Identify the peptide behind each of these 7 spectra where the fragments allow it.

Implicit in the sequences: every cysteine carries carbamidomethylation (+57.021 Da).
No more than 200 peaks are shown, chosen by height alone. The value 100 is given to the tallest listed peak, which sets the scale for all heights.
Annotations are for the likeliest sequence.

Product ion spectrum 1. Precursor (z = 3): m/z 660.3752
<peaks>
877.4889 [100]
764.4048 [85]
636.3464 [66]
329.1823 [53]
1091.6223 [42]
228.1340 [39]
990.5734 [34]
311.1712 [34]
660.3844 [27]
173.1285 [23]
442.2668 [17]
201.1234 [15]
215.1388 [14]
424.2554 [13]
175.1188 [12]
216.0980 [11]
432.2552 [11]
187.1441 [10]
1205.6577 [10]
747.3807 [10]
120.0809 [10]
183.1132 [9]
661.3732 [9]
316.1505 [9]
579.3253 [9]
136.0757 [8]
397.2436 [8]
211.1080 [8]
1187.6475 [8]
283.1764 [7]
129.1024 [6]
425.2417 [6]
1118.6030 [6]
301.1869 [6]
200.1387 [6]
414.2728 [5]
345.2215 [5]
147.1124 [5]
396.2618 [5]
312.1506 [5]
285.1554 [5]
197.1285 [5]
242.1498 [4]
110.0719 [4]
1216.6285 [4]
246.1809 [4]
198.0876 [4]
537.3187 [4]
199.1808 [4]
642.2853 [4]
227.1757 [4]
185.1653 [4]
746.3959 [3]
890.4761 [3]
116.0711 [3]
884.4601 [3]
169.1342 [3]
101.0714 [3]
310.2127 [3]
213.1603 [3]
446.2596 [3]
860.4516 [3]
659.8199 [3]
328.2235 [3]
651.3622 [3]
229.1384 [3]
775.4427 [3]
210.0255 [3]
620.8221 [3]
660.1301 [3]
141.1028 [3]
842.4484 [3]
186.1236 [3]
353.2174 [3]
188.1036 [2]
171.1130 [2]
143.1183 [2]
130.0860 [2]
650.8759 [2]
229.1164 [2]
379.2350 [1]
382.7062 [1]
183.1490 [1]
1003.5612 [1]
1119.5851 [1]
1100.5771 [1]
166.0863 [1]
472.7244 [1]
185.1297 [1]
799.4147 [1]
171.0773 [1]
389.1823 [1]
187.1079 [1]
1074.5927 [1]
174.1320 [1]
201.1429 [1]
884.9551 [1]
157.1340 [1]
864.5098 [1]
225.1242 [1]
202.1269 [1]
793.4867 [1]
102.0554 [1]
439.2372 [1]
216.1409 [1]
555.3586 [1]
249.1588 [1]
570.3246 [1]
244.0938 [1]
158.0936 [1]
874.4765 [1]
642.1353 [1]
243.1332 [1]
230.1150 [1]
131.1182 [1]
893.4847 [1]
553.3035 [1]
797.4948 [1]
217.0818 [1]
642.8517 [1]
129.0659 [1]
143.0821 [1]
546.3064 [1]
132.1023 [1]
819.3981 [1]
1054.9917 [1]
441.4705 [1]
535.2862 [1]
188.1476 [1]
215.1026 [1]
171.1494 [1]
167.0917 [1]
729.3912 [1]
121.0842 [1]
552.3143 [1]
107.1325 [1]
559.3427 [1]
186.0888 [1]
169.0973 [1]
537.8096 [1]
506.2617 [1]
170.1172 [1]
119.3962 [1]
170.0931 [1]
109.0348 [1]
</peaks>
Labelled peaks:
  877.4889 y8
  764.4048 y7
  636.3464 y6
  329.1823 INT internal
  1091.6223 y10
  228.1340 IN internal
  990.5734 y9
  311.1712 INT-H2O internal
  442.2668 INTL internal
  215.1388 TL internal
  175.1188 y1
  216.0980 NT internal
  432.2552 y4
  187.1441 TL-CO internal
  1205.6577 y11
  747.3807 y7-NH3
  120.0809 imm(F)
  579.3253 y5
  1187.6475 y11-H2O
  200.1387 IN-CO internal
  345.2215 y3
  197.1285 TL-H2O internal
  242.1498 LQ internal
  198.0876 NT-H2O internal
  199.1808 LL-CO internal
  227.1757 LL internal
  185.1653 LV-CO internal
  746.3959 y7-H2O
  101.0714 imm(Q)
  310.2127 TLL-H2O internal
  213.1603 LV internal
  328.2235 TLL internal
  651.3622 y12-NH3++
  229.1384 IN internal iso1
  188.1036 NT-CO internal
  171.1130 GI internal
  143.1183 GI-CO internal
  650.8759 y12-H2O++
  382.7062 y7++
  1074.5927 y10-NH3
  201.1429 IN-CO internal iso1
  216.1409 TL internal iso1
  158.0936 y1-NH3
  143.0821 b2
  188.1476 TL-CO internal iso1
  121.0842 imm(F) iso1
  186.0888 QG internal
Assignment: AAM(ox)LVRINTLLQGFSGIR isolated at M+3 (95%)
Share of listed intensity explained: 68%

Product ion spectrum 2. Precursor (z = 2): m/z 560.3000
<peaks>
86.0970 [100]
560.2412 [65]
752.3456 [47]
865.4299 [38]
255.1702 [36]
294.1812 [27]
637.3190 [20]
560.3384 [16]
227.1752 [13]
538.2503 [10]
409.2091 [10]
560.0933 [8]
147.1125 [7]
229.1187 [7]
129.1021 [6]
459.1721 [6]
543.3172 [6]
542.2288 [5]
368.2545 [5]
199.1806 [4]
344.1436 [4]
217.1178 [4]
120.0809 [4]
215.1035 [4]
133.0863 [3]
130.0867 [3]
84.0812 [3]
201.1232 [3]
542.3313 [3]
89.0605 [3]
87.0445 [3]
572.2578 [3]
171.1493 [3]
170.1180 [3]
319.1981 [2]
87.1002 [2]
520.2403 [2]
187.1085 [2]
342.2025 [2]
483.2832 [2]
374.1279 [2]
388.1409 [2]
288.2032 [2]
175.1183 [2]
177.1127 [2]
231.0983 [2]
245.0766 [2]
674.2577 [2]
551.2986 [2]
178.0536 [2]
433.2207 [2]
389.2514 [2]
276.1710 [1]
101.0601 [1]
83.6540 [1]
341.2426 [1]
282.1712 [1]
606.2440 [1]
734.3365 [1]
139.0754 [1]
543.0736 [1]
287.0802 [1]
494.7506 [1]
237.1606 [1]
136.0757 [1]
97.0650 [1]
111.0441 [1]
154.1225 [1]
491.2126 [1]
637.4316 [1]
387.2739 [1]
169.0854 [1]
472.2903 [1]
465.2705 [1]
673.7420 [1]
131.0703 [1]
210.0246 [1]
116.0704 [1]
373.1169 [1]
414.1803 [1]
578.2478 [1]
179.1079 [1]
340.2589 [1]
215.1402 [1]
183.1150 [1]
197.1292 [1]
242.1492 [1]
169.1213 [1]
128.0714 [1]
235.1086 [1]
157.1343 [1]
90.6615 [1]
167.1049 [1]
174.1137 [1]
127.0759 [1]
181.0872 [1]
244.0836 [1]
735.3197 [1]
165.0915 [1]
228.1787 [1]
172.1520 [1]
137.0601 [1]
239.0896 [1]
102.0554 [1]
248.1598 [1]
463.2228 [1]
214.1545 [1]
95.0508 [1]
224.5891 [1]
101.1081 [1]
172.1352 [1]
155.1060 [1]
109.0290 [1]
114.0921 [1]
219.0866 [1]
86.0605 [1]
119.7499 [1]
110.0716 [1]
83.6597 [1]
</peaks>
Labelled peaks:
  86.0970 imm(L/I)
  752.3456 y6
  865.4299 y7
  255.1702 b2
  294.1812 y2
  637.3190 y5
  227.1752 a2
  538.2503 y4
  409.2091 y3
  147.1125 y1
  229.1187 LD internal
  129.1021 y1-H2O
  459.1721 DVED internal
  368.2545 b3
  344.1436 DVE internal
  120.0809 imm(F)
  215.1035 DV internal
  130.0867 y1-NH3
  84.0812 imm(K-NH3)
  201.1232 LD-CO internal
  87.1002 imm(L/I) iso1
  520.2403 y4-H2O
  187.1085 DV-CO internal
  342.2025 ILD internal
  483.2832 b4
  245.0766 ED internal
  551.2986 precursor-H2O++
  433.2207 y7++
  276.1710 y2-H2O
  734.3365 y6-H2O
  237.1606 b2-H2O
  491.2126 VEDF internal
  465.2705 b4-H2O
  340.2589 a3
  735.3197 y6-NH3
  228.1787 a2 iso1
  102.0554 imm(E)
  101.1081 imm(K)
  114.0921 a1
Assignment: (fo)-LILDVEDFK (80%)

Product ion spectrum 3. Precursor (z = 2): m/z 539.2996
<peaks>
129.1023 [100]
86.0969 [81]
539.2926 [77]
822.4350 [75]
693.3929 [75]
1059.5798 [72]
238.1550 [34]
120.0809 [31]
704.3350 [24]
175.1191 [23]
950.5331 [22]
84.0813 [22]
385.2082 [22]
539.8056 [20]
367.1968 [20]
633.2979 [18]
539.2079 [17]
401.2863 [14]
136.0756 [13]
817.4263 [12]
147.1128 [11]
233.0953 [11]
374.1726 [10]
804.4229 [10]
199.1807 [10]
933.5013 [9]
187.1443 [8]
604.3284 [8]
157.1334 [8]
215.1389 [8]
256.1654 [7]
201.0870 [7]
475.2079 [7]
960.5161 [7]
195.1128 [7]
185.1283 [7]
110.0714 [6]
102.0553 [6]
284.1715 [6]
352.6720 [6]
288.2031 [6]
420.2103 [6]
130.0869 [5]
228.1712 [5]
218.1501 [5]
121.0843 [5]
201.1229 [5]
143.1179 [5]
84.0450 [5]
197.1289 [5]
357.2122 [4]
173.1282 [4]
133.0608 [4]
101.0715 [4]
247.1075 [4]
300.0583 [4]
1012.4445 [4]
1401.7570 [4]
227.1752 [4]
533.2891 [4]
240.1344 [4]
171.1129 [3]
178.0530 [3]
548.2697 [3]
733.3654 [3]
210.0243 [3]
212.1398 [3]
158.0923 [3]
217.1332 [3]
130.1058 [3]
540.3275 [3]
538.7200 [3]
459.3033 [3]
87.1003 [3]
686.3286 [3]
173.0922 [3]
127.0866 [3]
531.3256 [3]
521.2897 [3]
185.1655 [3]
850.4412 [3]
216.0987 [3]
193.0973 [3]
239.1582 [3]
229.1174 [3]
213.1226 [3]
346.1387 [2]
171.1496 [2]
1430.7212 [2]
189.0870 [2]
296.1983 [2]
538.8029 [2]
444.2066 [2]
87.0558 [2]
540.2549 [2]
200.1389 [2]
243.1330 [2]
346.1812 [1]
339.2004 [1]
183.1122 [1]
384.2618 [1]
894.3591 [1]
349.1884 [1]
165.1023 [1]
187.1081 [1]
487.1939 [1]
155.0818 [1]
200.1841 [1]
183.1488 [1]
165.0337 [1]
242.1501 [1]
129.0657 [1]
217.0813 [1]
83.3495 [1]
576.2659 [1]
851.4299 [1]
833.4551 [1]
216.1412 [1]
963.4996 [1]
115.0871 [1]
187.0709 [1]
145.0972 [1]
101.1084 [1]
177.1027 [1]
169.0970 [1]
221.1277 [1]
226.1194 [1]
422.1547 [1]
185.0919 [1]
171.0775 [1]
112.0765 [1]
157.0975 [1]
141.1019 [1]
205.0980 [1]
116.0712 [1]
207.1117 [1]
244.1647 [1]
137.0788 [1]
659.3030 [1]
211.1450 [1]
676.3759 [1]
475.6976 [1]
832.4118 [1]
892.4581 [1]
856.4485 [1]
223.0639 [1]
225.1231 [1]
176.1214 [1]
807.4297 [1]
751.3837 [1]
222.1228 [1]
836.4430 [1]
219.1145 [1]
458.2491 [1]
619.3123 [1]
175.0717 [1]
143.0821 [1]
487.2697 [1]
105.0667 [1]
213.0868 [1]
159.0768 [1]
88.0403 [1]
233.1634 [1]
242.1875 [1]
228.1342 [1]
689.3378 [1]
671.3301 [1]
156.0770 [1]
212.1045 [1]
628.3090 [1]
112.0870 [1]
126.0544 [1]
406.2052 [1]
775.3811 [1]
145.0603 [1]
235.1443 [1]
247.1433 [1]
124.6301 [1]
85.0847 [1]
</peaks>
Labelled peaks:
  86.0969 imm(L/I)
  822.4350 y6
  693.3929 y5
  238.1550 b2-H2O
  175.1191 y1
  950.5331 y7
  84.0813 imm(K-NH3)
  385.2082 b3
  367.1968 b3-H2O
  401.2863 y3
  136.0756 imm(Y)
  804.4229 y6-H2O
  199.1807 LL-CO internal
  933.5013 y7-NH3
  215.1389 EL-CO internal
  256.1654 b2
  102.0553 imm(E)
  288.2031 y2
  228.1712 a2
  84.0450 imm(E-H2O)
  357.2122 a3
  227.1752 LL internal
  548.2697 b4
  158.0923 y1-NH3
  87.1003 imm(L/I) iso1
  239.1582 b2-H2O iso1
  243.1330 EL internal
  384.2618 y3-NH3
  200.1841 LL-CO internal iso1
  216.1412 EL-CO internal iso1
  101.1084 imm(K)
  422.1547 EYE internal
  137.0788 imm(Y) iso1
  659.3030 b5-H2O
  225.1231 EL-H2O internal
  176.1214 y1 iso1
  112.0870 imm(R-NH3)
  85.0847 imm(K-NH3) iso1
Assignment: (fo)-VKEYELLR (85%)
Share of listed intensity explained: 41%

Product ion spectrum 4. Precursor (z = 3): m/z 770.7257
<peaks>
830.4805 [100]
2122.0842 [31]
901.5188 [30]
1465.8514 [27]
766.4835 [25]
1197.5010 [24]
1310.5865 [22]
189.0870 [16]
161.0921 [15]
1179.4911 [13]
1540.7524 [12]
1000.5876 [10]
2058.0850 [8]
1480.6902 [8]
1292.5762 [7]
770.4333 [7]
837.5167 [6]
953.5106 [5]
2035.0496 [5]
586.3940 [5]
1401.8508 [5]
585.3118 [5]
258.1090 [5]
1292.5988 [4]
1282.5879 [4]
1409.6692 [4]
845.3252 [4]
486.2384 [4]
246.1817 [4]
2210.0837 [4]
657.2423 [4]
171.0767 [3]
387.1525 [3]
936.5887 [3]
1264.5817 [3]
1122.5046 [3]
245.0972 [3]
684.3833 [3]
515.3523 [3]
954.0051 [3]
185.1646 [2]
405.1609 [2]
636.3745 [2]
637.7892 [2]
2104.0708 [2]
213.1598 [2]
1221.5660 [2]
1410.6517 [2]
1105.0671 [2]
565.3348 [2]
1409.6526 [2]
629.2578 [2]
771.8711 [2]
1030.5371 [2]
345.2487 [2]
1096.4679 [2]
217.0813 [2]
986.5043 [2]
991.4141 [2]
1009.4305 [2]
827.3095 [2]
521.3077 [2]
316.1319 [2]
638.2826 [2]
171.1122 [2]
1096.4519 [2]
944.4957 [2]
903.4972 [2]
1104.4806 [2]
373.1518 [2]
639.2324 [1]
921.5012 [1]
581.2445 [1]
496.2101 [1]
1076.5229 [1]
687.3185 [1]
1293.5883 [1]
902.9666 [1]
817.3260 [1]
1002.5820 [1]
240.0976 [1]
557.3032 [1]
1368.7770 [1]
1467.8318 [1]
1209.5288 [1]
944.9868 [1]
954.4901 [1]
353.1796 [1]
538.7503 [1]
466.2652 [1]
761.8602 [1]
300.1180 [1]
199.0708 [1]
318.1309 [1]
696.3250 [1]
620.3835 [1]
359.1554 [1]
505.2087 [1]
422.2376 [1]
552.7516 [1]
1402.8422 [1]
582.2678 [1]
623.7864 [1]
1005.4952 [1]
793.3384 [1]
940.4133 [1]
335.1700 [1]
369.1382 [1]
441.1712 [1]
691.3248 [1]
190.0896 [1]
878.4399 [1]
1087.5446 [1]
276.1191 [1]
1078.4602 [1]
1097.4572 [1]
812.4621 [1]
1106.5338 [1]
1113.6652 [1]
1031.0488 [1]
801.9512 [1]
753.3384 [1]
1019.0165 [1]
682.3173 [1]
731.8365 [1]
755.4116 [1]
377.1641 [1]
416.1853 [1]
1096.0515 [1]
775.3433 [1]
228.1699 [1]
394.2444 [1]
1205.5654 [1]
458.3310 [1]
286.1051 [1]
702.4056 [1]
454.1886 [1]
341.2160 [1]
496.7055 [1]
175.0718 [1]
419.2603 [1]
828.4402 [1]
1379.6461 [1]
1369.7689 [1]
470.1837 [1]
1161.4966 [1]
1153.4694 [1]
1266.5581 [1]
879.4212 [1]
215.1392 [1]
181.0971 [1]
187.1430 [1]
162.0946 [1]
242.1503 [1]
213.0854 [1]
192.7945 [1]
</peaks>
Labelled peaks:
  830.4805 y8
  2122.0842 y21
  901.5188 y9
  1465.8514 y15
  766.4835 y8-CH4SO
  1197.5010 b12
  1310.5865 b13
  189.0870 b2
  161.0921 a2
  1179.4911 b12-H2O
  1000.5876 y10
  2058.0850 y21-CH4SO
  1480.6902 b15
  1292.5762 b13-H2O
  837.5167 y9-CH4SO
  953.5106 y19++
  2035.0496 y20
  586.3940 y6
  1401.8508 y15-CH4SO
  258.1090 b3-H2O
  1282.5879 a13
  845.3252 b8
  486.2384 PM(ox)AGL internal
  246.1817 y2
  171.0767 b2-H2O
  387.1525 b4-H2O
  936.5887 y10-CH4SO
  245.0972 PM(ox) internal
  515.3523 y5
  954.0051 y19++ iso1
  185.1646 IV-CO internal
  405.1609 b4
  636.3745 y13++
  2104.0708 y21-H2O
  213.1598 IV internal
  1410.6517 b14 iso1
  1105.0671 y22++
  565.3348 PPGTIV internal
  1409.6526 b14
  345.2487 y3
  217.0813 SE internal
  827.3095 b8-H2O
  316.1319 APM(ox) internal
  171.1122 VA internal
  1096.4519 b11
  944.4957 y19-H2O++
  373.1518 PM(ox)AG internal
  1293.5883 b13-H2O iso1
  1368.7770 y14
  353.1796 PPGT internal
  466.2652 PPGTI internal
  300.1180 SET-H2O internal
  199.0708 SE-H2O internal
  318.1309 SET internal
  696.3250 b14-H2O++
  1402.8422 y15-CH4SO iso1
  441.1712 TS(fo)SH internal
  190.0896 b2 iso1
  276.1191 b3
  1097.4572 b11 iso1
  1113.6652 y11
  801.9512 y16++
  731.8365 b15-H2O++
  377.1641 a4
  1096.0515 y22-H2O++
  228.1699 y2-H2O
  458.3310 y4
  341.2160 AGLV internal
  175.0718 SS internal
  1369.7689 y14 iso1
  215.1392 TI internal
  187.1430 TI-CO internal
  162.0946 a2 iso1
  242.1503 AGL internal
Assignment: TSSETS(fo)SHPPGTIVAPM(ox)AGLVVK (35%) / TSSETSS(fo)HPPGTIVAPM(ox)AGLVVK (35%) / TSSET(fo)SSHPPGTIVAPM(ox)AGLVVK (20%)

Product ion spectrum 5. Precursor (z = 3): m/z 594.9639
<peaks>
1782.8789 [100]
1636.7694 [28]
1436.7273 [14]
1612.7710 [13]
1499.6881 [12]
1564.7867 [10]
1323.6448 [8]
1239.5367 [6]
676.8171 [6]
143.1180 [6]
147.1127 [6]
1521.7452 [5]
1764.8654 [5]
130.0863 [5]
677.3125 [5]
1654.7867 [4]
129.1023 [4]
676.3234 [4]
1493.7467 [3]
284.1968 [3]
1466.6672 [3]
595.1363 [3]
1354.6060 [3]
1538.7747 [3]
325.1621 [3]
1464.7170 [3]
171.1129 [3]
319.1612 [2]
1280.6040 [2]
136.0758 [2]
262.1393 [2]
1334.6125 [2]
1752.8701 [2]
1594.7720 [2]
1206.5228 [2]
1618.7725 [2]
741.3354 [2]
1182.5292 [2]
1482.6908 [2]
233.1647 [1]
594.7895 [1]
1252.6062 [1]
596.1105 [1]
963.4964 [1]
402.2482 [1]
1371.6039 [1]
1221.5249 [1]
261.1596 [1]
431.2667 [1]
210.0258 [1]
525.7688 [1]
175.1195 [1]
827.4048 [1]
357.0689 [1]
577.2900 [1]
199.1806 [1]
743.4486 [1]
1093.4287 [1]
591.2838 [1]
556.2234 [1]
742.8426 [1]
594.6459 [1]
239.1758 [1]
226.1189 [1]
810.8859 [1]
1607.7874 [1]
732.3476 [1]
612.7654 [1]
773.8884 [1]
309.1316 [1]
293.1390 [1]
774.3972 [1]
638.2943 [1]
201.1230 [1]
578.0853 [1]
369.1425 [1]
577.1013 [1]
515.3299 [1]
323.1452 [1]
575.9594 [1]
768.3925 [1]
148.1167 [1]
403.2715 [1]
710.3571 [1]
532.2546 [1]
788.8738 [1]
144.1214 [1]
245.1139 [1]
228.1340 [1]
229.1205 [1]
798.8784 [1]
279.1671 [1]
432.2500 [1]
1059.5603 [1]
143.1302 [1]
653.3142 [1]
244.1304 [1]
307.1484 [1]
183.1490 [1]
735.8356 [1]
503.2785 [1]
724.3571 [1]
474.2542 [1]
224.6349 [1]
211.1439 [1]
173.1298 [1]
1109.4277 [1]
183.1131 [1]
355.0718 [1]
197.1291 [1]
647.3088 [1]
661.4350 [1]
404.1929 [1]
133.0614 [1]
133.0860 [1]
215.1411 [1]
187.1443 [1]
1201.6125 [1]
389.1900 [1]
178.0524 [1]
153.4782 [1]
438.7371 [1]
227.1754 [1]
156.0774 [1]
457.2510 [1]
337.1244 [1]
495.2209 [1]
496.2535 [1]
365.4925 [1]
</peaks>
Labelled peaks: nothing assigned
Assignment: unidentified

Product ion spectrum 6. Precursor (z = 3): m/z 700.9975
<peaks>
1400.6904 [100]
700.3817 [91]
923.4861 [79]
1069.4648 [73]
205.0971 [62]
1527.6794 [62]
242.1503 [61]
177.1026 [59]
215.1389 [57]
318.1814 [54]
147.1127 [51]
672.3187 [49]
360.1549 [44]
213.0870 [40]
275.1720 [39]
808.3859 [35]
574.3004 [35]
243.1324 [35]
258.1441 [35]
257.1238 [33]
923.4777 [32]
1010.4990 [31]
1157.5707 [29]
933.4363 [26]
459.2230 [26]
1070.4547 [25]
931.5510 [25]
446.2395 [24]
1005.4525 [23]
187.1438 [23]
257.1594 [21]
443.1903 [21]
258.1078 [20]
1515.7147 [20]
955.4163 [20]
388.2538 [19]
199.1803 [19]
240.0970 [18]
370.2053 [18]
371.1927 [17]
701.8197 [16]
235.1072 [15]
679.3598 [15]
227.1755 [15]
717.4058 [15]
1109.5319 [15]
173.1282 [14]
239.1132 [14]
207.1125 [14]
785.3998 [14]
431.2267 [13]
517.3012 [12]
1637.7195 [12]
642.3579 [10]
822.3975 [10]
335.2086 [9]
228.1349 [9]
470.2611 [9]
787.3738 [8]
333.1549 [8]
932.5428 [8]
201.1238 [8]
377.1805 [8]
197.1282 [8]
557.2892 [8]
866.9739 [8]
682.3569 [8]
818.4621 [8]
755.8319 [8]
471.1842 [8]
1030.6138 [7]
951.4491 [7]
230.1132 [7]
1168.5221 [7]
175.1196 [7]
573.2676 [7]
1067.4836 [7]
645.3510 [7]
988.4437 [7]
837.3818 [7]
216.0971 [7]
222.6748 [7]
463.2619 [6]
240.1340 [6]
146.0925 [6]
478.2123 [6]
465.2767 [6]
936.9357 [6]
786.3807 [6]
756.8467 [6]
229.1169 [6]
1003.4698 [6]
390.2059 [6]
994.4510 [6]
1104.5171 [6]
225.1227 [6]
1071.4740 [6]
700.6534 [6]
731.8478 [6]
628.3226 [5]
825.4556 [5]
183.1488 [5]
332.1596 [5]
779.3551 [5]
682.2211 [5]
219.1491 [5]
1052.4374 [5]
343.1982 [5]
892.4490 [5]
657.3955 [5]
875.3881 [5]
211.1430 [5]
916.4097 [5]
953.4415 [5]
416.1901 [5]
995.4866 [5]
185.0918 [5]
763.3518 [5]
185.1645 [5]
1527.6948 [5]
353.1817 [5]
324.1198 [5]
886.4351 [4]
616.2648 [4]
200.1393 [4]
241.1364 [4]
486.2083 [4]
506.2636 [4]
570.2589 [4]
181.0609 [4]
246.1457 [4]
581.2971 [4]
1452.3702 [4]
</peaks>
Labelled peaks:
  1069.4648 y8
  205.0971 b2
  1527.6794 y12
  177.1026 a2
  318.1814 b3
  147.1127 y1
  360.1549 PDF internal
  275.1720 y2
  808.3859 y6
  574.3004 b5
  258.1441 y2-NH3
  933.4363 b8
  459.2230 PDFV internal
  446.2395 b4
  257.1594 y2-H2O
  955.4163 y7
  388.2538 y3
  370.2053 LQQ internal
  371.1927 QEI internal
  517.3012 y4
  1637.7195 y13-H2O
  755.8319 y12-NH3++
  1168.5221 y9
  573.2676 PDFVN internal
  645.3510 y5
  478.2123 y7++
  786.3807 b7
  628.3226 y5-NH3
  1052.4374 y8-NH3
  916.4097 b8-NH3
  353.1817 QEI-H2O internal
Assignment: GFLQQPDFVNM(ox)M(diox)QEIQK (90%)
Share of listed intensity explained: 36%

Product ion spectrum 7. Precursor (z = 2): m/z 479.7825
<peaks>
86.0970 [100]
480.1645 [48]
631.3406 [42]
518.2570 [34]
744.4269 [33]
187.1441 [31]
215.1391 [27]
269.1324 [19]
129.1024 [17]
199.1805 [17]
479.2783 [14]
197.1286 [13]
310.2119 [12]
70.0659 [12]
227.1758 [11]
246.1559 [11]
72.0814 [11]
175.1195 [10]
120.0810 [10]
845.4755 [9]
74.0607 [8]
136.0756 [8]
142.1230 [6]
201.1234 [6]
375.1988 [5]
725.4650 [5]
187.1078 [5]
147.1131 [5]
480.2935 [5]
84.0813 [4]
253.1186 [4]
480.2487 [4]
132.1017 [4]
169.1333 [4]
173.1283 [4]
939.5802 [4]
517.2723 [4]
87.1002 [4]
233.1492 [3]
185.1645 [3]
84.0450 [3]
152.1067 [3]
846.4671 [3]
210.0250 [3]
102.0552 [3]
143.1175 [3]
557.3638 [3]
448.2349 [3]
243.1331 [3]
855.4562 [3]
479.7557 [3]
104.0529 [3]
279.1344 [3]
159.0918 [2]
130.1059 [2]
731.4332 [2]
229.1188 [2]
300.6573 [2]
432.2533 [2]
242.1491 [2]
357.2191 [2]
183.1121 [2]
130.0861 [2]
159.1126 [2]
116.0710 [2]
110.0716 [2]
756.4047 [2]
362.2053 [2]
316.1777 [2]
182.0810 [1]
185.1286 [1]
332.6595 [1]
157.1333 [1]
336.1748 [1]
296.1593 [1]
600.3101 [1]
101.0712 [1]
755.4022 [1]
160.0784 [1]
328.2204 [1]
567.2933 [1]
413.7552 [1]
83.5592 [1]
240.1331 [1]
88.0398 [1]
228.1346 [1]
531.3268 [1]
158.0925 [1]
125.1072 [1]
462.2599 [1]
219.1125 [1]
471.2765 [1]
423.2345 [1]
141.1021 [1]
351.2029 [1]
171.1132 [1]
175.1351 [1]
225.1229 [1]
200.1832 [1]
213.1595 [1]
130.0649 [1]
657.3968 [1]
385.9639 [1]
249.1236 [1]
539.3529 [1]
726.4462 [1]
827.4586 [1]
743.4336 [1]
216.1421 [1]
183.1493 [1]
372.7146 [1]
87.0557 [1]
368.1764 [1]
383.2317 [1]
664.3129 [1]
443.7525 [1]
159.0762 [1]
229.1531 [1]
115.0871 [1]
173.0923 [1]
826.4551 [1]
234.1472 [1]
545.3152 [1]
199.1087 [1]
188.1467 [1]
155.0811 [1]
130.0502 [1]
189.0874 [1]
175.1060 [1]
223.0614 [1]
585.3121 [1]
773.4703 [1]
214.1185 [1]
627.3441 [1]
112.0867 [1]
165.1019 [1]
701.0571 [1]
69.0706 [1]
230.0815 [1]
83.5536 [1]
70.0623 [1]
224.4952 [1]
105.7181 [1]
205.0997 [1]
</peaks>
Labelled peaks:
  86.0970 imm(L/I)
  631.3406 y5
  518.2570 y4
  744.4269 y6
  187.1441 a2
  215.1391 b2
  199.1805 II-CO internal
  197.1286 b2-H2O
  310.2119 b3-H2O
  227.1758 II internal
  246.1559 y2
  175.1195 y1
  845.4755 y7
  74.0607 imm(T)
  375.1988 y3
  87.1002 imm(L/I) iso1
  84.0450 imm(E-H2O)
  102.0552 imm(E)
  316.1777 y5++
  328.2204 b3
  158.0925 y1-NH3
  423.2345 y7++
  200.1832 II-CO internal iso1
  827.4586 y7-H2O
  216.1421 b2 iso1
  372.7146 y6++
  188.1467 a2 iso1
  112.0867 imm(R-NH3)
Assignment: LTIIE(me)EAR (90%)
Share of listed intensity explained: 54%

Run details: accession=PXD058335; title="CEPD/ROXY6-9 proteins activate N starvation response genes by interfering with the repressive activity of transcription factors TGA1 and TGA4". Organism(s): Arabidopsis thaliana. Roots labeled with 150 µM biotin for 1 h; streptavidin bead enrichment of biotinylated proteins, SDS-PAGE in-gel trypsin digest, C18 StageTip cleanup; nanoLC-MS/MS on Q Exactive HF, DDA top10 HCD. The digestion used trypsin. The mass spectrometer used for acquisition was Q Exactive HF. Where isotope peaks gave a fragment's charge, it was converted to its singly charged m/z.